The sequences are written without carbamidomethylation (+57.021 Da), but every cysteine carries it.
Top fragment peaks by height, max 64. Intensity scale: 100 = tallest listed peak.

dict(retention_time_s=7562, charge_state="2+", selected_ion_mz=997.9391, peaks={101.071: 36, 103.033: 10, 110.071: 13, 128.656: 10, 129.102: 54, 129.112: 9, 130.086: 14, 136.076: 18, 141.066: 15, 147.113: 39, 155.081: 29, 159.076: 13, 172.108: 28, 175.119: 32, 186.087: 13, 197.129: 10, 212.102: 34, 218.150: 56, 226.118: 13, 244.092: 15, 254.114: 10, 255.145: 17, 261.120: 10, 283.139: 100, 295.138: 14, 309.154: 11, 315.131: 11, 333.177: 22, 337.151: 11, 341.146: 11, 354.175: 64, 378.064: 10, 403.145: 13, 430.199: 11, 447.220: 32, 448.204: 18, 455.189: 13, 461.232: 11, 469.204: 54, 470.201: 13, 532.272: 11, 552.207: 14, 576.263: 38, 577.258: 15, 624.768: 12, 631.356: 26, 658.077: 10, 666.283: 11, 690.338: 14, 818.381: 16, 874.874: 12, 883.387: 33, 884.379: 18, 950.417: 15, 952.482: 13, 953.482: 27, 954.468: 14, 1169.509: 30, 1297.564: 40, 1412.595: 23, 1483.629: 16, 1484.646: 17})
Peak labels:
- 147.113: y1 +K
- 218.150: y2 +A
- 333.177: y3 +D
- 447.220: y4 +N
- 576.263: y5 +E
- 818.381: y7 +EI
- 1169.509: y10 +GYM
- 1297.564: y12 +GA
- 1412.595: y13 +N(+0.98)
- 1483.629: y14 +A
- 159.076: b2 +AS
- 883.387: b11
- 129.102: y1-18
- 130.086: y1-17
- 430.199: y4-17
- 874.874: y17-17^2+
- 141.066: b2-18
- 212.102: b3-18
- 309.154: b4-18
- 186.087: internal-GAG
- 226.118: internal-APG
- 244.092: internal-AN(+0.98)G
- 283.139: internal-PGQ
- 315.131: internal-QAN(+0.98)
- 354.175: internal-APGQ
- 469.204: internal-PGQAN(+0.98)
- 101.071: imm(Q)
- 136.076: imm(Y)
Proposed peptide: ASAPGQAN(+0.98)GAGYMEIENDAK (confidence 99%)
Elemental formula: C82H127N23O33S
Theoretical neutral mass: 1993.8687 Da
Precursor error: -2.5 ppm
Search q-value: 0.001
Source protein: PF04314 family protein (L490_5089, A0ABR4RFT4)
Position in protein: 39-58
Species: Bordetella bronchiseptica
Residues whose order the peaks leave open: A1-S2, A3-Q6, G9-A10, Y12-M13, E14-I15

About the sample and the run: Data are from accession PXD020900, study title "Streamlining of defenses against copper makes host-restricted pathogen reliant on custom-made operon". organism=Bordetella bronchiseptica. Sample conditions: material: cells; medium: Stainer-Scholte medium. The proteins underwent trypsin digestion. Spectra from Q Exactive.